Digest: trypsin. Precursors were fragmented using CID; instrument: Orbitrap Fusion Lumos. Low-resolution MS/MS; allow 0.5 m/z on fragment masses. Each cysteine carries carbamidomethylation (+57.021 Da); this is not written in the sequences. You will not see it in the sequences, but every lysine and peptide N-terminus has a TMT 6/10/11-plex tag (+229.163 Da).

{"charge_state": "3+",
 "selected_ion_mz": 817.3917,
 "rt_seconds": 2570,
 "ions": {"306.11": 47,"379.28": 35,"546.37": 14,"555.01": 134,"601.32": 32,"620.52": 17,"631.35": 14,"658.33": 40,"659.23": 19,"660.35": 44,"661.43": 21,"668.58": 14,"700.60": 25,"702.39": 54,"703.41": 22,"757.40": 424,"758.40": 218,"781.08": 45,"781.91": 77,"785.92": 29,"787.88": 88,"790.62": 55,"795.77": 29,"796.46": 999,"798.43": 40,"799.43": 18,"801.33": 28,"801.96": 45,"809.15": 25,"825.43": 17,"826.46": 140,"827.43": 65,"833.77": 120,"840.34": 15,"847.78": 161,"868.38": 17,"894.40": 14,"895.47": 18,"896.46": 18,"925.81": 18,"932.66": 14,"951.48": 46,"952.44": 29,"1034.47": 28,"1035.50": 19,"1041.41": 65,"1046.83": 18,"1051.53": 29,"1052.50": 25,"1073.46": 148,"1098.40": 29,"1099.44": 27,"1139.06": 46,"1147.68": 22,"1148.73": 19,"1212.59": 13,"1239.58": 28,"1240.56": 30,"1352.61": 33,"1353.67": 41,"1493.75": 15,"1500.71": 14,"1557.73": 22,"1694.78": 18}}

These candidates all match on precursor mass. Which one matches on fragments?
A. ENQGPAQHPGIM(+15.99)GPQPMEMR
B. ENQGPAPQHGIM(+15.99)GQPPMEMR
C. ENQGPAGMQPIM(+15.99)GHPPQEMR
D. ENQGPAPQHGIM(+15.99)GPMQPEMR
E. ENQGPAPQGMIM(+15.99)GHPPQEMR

Final answer: E, ENQGPAPQGMIM(+15.99)GHPPQEMR.

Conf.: 99%
Identified fragments: 306.11 (y2), 379.28 (y6(2+)), 555.01 (b9(2+)), 601.32 (b3), 658.33 (b4), 659.23 (b4+i), 660.35 (y5), 661.43 (y5+i), 700.60 (y12(2+)), 757.40 (y6), 758.40 (y6+i), 798.43 (a6), 826.46 (b6), 827.43 (b6+i), 847.78 (b14(2+)), 951.48 (y8), 952.44 (y8+i), 1034.47 (b8-NH3), 1035.50 (b8-NH3+i), 1051.53 (b8), 1073.46 (b18(2+)), 1098.40 (y9), 1239.58 (b10), 1352.61 (b11)